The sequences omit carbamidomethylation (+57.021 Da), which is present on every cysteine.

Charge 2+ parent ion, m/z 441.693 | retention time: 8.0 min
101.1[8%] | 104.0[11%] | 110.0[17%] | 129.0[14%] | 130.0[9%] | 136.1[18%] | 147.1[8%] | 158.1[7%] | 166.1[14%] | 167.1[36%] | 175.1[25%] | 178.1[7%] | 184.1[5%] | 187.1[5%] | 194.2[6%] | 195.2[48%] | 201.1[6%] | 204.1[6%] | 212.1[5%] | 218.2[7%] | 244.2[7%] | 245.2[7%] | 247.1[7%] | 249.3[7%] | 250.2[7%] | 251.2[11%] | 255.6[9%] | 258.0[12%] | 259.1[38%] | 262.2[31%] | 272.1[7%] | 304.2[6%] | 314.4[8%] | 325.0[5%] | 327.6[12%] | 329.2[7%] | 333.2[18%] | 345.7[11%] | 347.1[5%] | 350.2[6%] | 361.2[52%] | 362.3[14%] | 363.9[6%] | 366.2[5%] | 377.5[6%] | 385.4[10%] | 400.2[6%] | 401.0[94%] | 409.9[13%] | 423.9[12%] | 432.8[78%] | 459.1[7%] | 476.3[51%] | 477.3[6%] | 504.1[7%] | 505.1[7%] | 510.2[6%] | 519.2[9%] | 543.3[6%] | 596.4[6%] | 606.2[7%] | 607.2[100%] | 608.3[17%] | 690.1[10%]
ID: QM[+15.9949]MDVSR
Confidence in the match: high
PTMs: oxidation on M2; Molecular formula: C33H59N11O13S2; Calculated mass: 881.3735 Da; Matched intensity: 46%; Backbone bonds with an ion: 5 of 6; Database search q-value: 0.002; Organism: Homo sapiens; Precursor neutral mass: 881.371 Da
Interpreted peaks:
101.1[8%] a1 | 104.0[11%] Imm-M | 110.0[17%] none | 129.0[14%] none | 130.0[9%] none | 136.1[18%] none | 147.1[8%] none | 158.1[7%] y1-17 | 166.1[14%] none | 167.1[36%] none | 175.1[25%] y1 | 178.1[7%] none | 184.1[5%] none | 187.1[5%] none | 194.2[6%] none | 195.2[48%] none | 201.1[6%] none | 204.1[6%] none | 212.1[5%] none | 218.2[7%] none | 244.2[7%] y2-18 | 245.2[7%] none | 247.1[7%] none | 249.3[7%] none | 250.2[7%] none | 251.2[11%] none | 255.6[9%] none | 258.0[12%] b2-18 | 259.1[38%] b2-17 | 262.2[31%] y2 | 272.1[7%] none | 304.2[6%] y5(2+) | 314.4[8%] none | 325.0[5%] none | 327.6[12%] none | 329.2[7%] none | 333.2[18%] none | 345.7[11%] none | 347.1[5%] none | 350.2[6%] none | 361.2[52%] y3 | 362.3[14%] y3 isotope | 363.9[6%] none | 366.2[5%] none | 377.5[6%] none | 385.4[10%] none | 400.2[6%] none | 401.0[94%] none | 409.9[13%] none | 423.9[12%] none | 432.8[78%] precursor-18(2+) | 459.1[7%] none | 476.3[51%] y4 | 477.3[6%] y4 isotope | 504.1[7%] b4-18 | 505.1[7%] none | 510.2[6%] none | 519.2[9%] none | 543.3[6%] none | 596.4[6%] none | 606.2[7%] none | 607.2[100%] y5 | 608.3[17%] y5 isotope | 690.1[10%] none

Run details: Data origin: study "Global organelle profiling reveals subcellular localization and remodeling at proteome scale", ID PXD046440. Species listed for the study: Homo sapiens and Human coronavirus OC43. Sample details: strain: HEK293; material: cells. The proteins had been digested by trypsin. Setup: Orbitrap Fusion Lumos, HCD. Fragment m/z values are accurate only to about 0.5.